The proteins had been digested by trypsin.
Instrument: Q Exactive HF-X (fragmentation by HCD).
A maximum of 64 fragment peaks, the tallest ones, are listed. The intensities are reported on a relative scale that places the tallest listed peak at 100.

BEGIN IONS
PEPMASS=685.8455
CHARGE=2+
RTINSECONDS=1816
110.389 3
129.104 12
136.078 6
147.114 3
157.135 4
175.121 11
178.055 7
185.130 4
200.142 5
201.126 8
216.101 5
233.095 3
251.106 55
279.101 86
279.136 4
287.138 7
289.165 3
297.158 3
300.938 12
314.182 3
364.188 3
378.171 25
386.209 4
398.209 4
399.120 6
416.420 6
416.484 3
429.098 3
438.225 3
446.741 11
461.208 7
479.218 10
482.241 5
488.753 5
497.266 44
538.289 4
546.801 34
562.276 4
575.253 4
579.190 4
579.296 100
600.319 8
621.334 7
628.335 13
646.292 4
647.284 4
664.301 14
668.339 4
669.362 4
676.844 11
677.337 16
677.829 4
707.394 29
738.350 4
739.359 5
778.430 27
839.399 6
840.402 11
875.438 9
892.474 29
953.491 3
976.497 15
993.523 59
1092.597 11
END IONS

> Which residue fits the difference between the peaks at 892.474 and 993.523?
That is a gap of 101.049, so it matches threonine (T) (residue mass 101.048).

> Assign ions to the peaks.
175.121  y1+ +R
482.241  y4+ +SGY
579.296  y5+ +P
707.394  y6+ +K
778.430  y7+ +A
892.474  y8+ +N
446.741  y8++
993.523  y9+ +T
497.266  y9++
1092.597  y10+ +V
546.801  y10++
628.335  y11++ +Y
279.101  b2+ +DY
378.171  b3+ +V
479.218  b4+ +T
664.301  b6+ +NA
438.225  y8-NH3++
976.497  y9-NH3+
488.753  y9-NH3++
538.289  y10-NH3++
461.208  b4-H2O+
575.253  b5-H2O+
646.292  b6-H2O+
251.106  a2+
676.844  precursor-H2O++
677.337  precursor-NH3++
200.142  int. AK
201.126  int. VT
216.101  int. TN
287.138  int. TNA
386.209  int. VTNA
136.078  imm Y

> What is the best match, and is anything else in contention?
1. DYVTNAKPSGYR	0.98